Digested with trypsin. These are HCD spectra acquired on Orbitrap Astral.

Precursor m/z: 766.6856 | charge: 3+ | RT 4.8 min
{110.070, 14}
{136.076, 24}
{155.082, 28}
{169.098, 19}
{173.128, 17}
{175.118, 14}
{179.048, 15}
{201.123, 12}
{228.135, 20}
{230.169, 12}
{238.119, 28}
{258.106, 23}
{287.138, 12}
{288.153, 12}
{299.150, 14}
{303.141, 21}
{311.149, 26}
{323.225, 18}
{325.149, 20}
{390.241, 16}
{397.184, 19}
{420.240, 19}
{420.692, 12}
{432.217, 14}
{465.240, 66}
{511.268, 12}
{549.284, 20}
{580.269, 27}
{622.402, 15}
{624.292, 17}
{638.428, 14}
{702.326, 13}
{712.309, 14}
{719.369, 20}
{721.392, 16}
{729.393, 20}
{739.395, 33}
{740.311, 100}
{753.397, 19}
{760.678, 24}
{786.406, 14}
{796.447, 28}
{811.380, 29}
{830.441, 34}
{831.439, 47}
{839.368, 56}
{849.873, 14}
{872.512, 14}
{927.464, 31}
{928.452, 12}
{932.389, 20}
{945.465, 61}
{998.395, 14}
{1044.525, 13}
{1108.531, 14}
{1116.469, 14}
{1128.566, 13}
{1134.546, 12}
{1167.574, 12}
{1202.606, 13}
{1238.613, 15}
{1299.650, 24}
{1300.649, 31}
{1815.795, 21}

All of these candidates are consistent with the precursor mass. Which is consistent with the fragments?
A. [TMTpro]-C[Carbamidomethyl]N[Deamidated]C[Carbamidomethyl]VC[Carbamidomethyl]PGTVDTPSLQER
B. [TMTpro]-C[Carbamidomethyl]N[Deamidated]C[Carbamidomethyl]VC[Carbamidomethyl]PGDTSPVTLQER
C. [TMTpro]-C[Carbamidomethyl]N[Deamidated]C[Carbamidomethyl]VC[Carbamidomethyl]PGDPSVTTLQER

Best fit: A
Matched b and y ion counts: 12 for A, 8 for B and 8 for C.

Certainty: 0.99
Labelled peaks: 175.118 y1+ | 432.217 y3+ | 729.393 y6+ | 830.441 y7+ | 945.465 y8+ | 1044.525 y9+ | 1202.606 y11+ | 1299.650 y12+ | 465.240 b1+ | 580.269 b2+ | 740.311 b3+ | 839.368 b4+ | 287.138 y2-NH3+ | 927.464 y8-H2O+ | 928.452 y8-NH3+ | 1128.566 y10-NH3+ | 1815.795 y16-H2O+ | 712.309 a3+ | 760.678 precursor-H2O+++ | 155.082 int(PG) | 173.128 int(TV-CO) | 201.123 int(TV) | 258.106 int(QE) | 1300.649 y12+ isotope